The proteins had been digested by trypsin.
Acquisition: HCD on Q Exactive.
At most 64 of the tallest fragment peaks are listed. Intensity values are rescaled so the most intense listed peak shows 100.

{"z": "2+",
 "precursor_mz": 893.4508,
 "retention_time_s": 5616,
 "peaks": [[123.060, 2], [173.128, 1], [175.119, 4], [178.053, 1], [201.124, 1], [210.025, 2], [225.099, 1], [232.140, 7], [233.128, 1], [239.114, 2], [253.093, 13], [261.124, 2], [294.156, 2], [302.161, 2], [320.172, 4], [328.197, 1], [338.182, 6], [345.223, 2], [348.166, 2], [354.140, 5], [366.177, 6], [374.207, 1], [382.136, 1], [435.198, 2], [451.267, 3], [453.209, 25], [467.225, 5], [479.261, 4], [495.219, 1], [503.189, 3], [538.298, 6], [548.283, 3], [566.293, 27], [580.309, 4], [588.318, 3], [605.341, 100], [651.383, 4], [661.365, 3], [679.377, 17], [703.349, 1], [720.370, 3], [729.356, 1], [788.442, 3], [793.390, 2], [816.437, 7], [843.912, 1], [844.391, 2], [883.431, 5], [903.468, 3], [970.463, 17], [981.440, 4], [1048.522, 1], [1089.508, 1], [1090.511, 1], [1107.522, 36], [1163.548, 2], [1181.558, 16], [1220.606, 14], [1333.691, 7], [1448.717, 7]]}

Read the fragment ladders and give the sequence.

Precursor m/z 893.4508, charge 2+, neutral mass 1784.887 Da.

y ions, from the C-terminus, starting at water plus a proton (19.018):
y1 175.119: +156.101 = R
y2 232.140: +57.021 = G
y3 345.223: +113.083 = L/I
y5 605.341: +260.118 = a gap consistent with L/I + M(+15.99), or P + Y
y6 720.370: +115.029 = D
y7 883.431: +163.061 = Y
y8 970.463: +87.032 = S
y9 1107.522: +137.059 = H
y10 1220.606: +113.084 = L/I
y11 1333.691: +113.085 = L/I
y12 1448.717: +115.026 = D
From: last y ion; to: whole peptide (MH+); difference: 337.18 = a gap, not read here

For the b series, read from the N-terminus and start from a proton (1.007):
b2 201.124: +200.117 = a gap consistent with L/I + S, or T + V
b3 338.182: +137.058 = H
b4 453.209: +115.027 = D
b5 566.293: +113.084 = L/I
b6 679.377: +113.084 = L/I
b7 816.437: +137.060 = H
b8 903.468: +87.031 = S
b10 1181.558: +278.090 = a gap consistent with D + Y, or F + M, or M + M(+15.99)

From these steps alone: [200.117 Da]HDLLHSYD[260.118 Da]LGR. Each L may be isoleucine.

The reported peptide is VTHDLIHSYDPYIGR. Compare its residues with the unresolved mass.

Gap 200.117 -> VT (200.116)
Gap 260.118 -> PY (260.116)
Total: 1784.885 Da calculated, 1784.887 Da from the precursor.

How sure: 0.99
Peak assignments: 173.13 [a2]; 175.12 [y1]; 201.12 [b2]; 225.10 [int(HS)]; 232.14 [y2]; 233.13 [int(PY-CO)]; 239.11 [int(TH)]; 253.09 [int(HD)]; 261.12 [int(PY)]; 320.17 [b3-H2O]; 328.20 [y3-NH3]; 338.18 [b3]; 345.22 [y3]; 354.14 [int(THD)]; 366.18 [int(HDL)]; 374.21 [int(PYI)]; 435.20 [b4-H2O]; 451.27 [int(LIHS)]; 453.21 [b4]; 467.23 [int(THDL)]; 479.26 [int(HDLI)]; 503.19 [int(HSYD)]; 538.30 [a5]; 548.28 [b5-H2O]; 566.29 [b5]; 588.32 [y5-NH3]; 605.34 [y5]; 651.38 [a6]; 661.37 [b6-H2O]; 679.38 [b6]; 720.37 [y6]; 788.44 [a7]; 793.39 [y13^2+]; 816.44 [b7]; 843.91 [y14^2+]; 883.43 [y7]; 903.47 [b8]; 970.46 [y8]; 1048.52 [b9-H2O]; 1089.51 [y9-H2O]; 1090.51 [y9-H2O M+1]; 1107.52 [y9]; 1163.55 [b10-H2O]; 1181.56 [b10]; 1220.61 [y10]; 1333.69 [y11]; 1448.72 [y12]